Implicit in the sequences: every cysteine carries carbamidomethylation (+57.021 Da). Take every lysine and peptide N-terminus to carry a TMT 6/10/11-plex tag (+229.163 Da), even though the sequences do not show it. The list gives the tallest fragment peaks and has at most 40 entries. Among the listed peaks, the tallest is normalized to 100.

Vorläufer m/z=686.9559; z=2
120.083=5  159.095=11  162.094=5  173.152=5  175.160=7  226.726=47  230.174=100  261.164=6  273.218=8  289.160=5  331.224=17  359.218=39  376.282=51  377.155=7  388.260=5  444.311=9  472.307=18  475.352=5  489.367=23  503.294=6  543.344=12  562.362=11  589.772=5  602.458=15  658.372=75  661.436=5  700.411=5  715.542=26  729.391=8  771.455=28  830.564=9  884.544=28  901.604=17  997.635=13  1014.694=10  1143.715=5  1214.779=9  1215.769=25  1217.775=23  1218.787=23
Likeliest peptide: EIADILLK (0.99)
Modifications: only the fixed ones | Calculated monoisotopic mass: 1371.8743 Da | Explained intensity: 67% | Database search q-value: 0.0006 | Observed mass: 1371.897 Da
Labelled peaks: tag ion at 230.174, a1 at 331.224, b1 at 359.218, y1 at 376.282, a2 at 444.311, b2 at 472.307, y2 at 489.367, b3 at 543.344, y3 at 602.458, b4 at 658.372, y4 at 715.542, b5 at 771.455, y5 at 830.564, b6 at 884.544, y6 at 901.604, b7 at 997.635, y7 at 1014.694

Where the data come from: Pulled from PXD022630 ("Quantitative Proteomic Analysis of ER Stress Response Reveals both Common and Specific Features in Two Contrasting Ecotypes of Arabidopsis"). The biological material was derived from Arabidopsis thaliana. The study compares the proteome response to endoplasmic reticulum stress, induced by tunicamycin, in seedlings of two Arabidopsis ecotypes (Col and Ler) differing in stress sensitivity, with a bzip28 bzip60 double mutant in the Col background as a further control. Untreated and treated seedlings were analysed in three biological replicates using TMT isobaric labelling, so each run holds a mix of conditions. Sample conditions: material: whole seedlings. The protein sample was treated with trypsin for digestion. Instrument: Q Exactive (fragmentation by HCD).